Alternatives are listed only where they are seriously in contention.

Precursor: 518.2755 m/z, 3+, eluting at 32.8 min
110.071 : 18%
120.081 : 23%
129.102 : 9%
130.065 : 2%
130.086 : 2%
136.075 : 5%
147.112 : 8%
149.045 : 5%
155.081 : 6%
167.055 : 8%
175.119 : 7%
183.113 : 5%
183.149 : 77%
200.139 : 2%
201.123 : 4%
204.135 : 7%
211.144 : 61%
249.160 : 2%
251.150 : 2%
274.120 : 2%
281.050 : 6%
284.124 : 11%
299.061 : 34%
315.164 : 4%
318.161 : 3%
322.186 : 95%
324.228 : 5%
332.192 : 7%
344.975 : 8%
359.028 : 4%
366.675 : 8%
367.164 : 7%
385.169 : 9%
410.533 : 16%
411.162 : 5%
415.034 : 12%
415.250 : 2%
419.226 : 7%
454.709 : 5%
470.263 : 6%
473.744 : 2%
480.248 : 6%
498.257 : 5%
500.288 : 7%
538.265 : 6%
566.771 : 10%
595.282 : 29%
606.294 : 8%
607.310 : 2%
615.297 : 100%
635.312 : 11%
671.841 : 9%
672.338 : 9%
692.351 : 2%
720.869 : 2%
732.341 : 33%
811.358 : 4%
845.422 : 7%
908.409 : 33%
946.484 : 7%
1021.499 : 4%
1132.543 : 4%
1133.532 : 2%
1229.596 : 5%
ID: LPLPGETIHGTDFR
How sure: 0.99
Modified residues: none; Calculated monoisotopic mass: 1551.8045 Da; Matched intensity: 71%; Bonds covered: 10 of 13; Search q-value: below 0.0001; Source protein: Ribokinase (NEZAVI_LOCUS10856, A0A9P0MRF7); Residues: 24-37; Neutral mass: 1551.805 Da; Order not shown by the fragments: L1-P2, G5-E6, T11-D12
Marked peaks:
110.071 : 18% "imm(H)"
120.081 : 23% "imm(F)"
129.102 : 9% "unknown"
130.065 : 2% "unknown"
130.086 : 2% "unknown"
136.075 : 5% "unknown"
147.112 : 8% "unknown"
149.045 : 5% "unknown"
155.081 : 6% "internal PG"
167.055 : 8% "unknown"
175.119 : 7% "y1"
183.113 : 5% "unknown"
183.149 : 77% "a2"
200.139 : 2% "unknown"
201.123 : 4% "unknown"
204.135 : 7% "unknown"
211.144 : 61% "b2"
249.160 : 2% "unknown"
251.150 : 2% "internal IH"
274.120 : 2% "unknown"
281.050 : 6% "unknown"
284.124 : 11% "internal PGE"
299.061 : 34% "unknown"
315.164 : 4% "unknown"
318.161 : 3% "unknown"
322.186 : 95% "y2"
324.228 : 5% "b3"
332.192 : 7% "unknown"
344.975 : 8% "unknown"
359.028 : 4% "unknown"
366.675 : 8% "y6²⁺"
367.164 : 7% "unknown"
385.169 : 9% "internal PGET"
410.533 : 16% "y11³⁺"
411.162 : 5% "internal HGTD"
415.034 : 12% "unknown"
415.250 : 2% "unknown"
419.226 : 7% "unknown"
454.709 : 5% "unknown"
470.263 : 6% "unknown"
473.744 : 2% "y8²⁺"
480.248 : 6% "unknown"
498.257 : 5% "internal PGETI"
500.288 : 7% "unknown"
538.265 : 6% "y4"
566.771 : 10% "y10²⁺"
595.282 : 29% "y5"
606.294 : 8% "y11-H2O²⁺"
607.310 : 2% "b12-H2O²⁺"
615.297 : 100% "y11²⁺"
635.312 : 11% "internal PGETIH"
671.841 : 9% "y12²⁺"
672.338 : 9% "y12²⁺+i"
692.351 : 2% "unknown"
720.869 : 2% "unknown"
732.341 : 33% "y6"
811.358 : 4% "unknown"
845.422 : 7% "y7"
908.409 : 33% "unknown"
946.484 : 7% "unknown"
1021.499 : 4% "unknown"
1132.543 : 4% "y10"
1133.532 : 2% "unknown"
1229.596 : 5% "y11"

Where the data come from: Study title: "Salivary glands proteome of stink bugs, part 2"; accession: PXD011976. Sample organism: Nezara viridula. Sample conditions: material: salivary glands; sex and stage: mature female; extract: soluble protein extract, trypsin digest. Cleaved with trypsin. What were the spectra measured on? Q Exactive Plus.